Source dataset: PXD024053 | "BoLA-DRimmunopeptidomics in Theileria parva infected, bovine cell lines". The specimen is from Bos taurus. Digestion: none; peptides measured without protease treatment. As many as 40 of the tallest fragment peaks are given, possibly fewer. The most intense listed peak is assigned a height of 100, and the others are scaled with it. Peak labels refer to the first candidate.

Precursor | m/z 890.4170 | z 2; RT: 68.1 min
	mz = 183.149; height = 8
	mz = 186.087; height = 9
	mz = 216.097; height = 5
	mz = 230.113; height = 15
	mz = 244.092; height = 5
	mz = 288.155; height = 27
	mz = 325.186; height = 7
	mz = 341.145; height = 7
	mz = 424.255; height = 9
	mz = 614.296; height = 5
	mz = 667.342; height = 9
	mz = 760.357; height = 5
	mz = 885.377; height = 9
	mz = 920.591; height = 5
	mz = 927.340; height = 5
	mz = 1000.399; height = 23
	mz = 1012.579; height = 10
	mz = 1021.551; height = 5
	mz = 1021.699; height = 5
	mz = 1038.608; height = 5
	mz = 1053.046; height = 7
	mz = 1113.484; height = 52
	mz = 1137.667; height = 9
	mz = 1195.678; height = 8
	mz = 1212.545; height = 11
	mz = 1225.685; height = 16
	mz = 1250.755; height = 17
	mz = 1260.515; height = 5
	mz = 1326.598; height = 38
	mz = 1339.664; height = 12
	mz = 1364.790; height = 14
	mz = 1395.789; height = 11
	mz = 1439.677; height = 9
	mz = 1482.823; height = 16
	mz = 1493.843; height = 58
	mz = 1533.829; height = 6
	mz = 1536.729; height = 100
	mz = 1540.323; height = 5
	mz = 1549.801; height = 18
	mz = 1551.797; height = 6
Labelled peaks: 885.377 -> y7+ | 1000.399 -> y8+ | 1113.484 -> y9+ | 1212.545 -> y10+ | 1326.598 -> y11+ | 1439.677 -> y12+ | 1536.729 -> y13+ | 244.092 -> b2+ | 341.145 -> b3+ | 667.342 -> b6+ | 760.357 -> y13-NH3++ | 216.097 -> a2+ | 325.186 -> internal PIN | 424.255 -> internal PINV
Candidate: NEPINVIDTFEMRDS
Est. probability: 0.99
Elemental formula: C75H118N20O28S
Theoretical neutral mass: 1778.8145 Da
Precursor mass error: +2.8 ppm
Source protein: Apolipoprotein B (APOB, E1BNR0)
Residues: 2028-2042
Protein's organism: Bos taurus
Residues whose order the peaks leave open: N1-E2, T9-S15